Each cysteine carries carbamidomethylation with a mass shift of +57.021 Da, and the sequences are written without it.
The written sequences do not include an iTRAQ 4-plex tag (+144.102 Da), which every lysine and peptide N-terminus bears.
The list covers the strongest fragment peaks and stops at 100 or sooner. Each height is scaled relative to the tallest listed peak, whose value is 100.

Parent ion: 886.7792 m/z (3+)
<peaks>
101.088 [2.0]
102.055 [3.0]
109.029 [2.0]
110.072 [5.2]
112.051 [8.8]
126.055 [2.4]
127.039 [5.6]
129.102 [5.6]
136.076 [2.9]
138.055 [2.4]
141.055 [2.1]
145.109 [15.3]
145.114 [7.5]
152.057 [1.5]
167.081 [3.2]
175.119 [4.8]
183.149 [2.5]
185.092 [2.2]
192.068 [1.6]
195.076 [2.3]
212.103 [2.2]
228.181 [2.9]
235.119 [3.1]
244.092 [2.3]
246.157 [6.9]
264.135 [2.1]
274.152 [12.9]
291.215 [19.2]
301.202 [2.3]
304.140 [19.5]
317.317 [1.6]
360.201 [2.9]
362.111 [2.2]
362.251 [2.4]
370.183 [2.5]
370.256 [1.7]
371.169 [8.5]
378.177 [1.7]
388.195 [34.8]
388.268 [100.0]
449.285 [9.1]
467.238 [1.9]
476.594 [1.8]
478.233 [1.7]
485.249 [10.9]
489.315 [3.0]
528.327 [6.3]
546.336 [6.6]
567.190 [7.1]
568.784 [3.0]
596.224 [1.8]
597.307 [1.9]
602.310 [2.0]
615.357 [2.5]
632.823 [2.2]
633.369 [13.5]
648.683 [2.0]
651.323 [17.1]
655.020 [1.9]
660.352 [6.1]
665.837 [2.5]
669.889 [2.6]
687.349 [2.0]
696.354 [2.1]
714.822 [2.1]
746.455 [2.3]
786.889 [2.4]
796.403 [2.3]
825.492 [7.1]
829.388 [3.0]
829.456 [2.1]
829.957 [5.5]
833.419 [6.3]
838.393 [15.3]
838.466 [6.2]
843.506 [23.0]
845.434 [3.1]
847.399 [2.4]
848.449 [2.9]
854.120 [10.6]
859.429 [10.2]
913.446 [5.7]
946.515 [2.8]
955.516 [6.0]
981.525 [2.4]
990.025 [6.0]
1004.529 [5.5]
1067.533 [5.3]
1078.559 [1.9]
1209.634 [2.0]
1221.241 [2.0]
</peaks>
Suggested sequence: ENPPS[+79.9663]PHSNSSGKQPLSGTPK
Confidence: 0.85
Alternative assignments: ENPPSPHS[+79.9663]NSSGKQPLSGTPK (0.05)
Modified residues: phosphorylation on S5; Elemental formula: C102[13C]9H181N31[15N]3O39P; Theoretical neutral mass: 2657.3176 Da; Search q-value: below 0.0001; Protein match: Swi5-dependent recombination DNA repair protein 1 homolog (Sfr1, Q8BP27); Measured neutral mass: 2657.316 Da
Fragment matches for the first candidate: {"y1": 291.215, "y2": 388.268, "y3": 489.315, "y4": 546.336, "y5": 633.369, "y6": 746.455, "y7": 843.506, "y14++": 838.466, "y16++": 955.516, "b1": 274.152, "b2": 388.195, "b3": 485.249, "y2-H2O": 370.256, "y4-H2O": 528.327, "y5-H2O": 615.357, "y7-H2O": 825.492, "y14-H2O++": 829.456, "y14-NH3++": 829.957, "y16-H2O++": 946.515, "y17-H3PO4++": 990.025, "b2-H2O": 370.183, "b2-NH3": 371.169, "b3-H2O": 467.238, "b5-H3PO4": 651.323, "b14-H3PO4++": 859.429, "a1": 246.157, "a2": 360.201, "p-H3PO4+++": 854.120, "int(NP)": 212.103, "int(PH)": 235.119, "int(PPS[+79.9663])": 362.111, "int(PPS[+79.9663]PH)": 596.224, "E immonium": 102.055, "H immonium": 110.072, "whole tag": 145.109}

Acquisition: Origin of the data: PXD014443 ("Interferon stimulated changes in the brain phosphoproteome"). Sample origin: Mus musculus. enzyme=trypsin. Recorded on Q Exactive.